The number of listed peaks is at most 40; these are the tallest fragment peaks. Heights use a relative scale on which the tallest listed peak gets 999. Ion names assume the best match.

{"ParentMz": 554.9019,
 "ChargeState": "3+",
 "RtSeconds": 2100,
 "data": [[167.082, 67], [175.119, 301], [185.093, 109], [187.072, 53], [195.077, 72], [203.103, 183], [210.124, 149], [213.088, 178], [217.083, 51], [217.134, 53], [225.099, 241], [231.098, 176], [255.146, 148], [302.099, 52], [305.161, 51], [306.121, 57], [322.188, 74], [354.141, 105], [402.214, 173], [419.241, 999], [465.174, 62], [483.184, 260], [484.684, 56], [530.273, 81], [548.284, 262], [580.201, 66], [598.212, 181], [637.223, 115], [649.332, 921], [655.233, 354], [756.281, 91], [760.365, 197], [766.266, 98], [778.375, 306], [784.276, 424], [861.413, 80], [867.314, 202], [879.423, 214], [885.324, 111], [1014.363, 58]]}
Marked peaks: y1 (175.119); int. GE (187.072); int. ET-CO (203.103); y3^2+ (210.124); int. ET-H2O (213.088); int. SE (217.083); b2 (225.099); int. ET (231.098); int. EN(+0.98)G (302.099); y2-NH3 (305.161); y2 (322.188); b3 (354.141); y3-NH3 (402.214); y3 (419.241); b4-H2O (465.174); b4 (483.184); y4-H2O (530.273); y4 (548.284); b5-H2O (580.201); b5 (598.212); b6-H2O (637.223); y5 (649.332); b6 (655.233); a7 (756.281); y6-H2O (760.365); b7-H2O (766.266); y6 (778.375); b7 (784.276); y7-H2O (861.413); b8-H2O (867.314); y7 (879.423); b8 (885.324); b9 (1014.363)
Possible identities:
  HSEEN(+0.98)GETETEPFR	99%
Mods: deamidation on N5
Elemental formula: C68H99N19O30
Error: +2.0 ppm
Matched intensity: 92%
Cleavages seen: 12 of 13
Organism: Danio rerio

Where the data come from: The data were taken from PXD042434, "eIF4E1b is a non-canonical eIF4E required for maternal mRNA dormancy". The biological source of the sample is Danio rerio. Proteins were subjected to digestion with trypsin. Fragment ions were generated by HCD.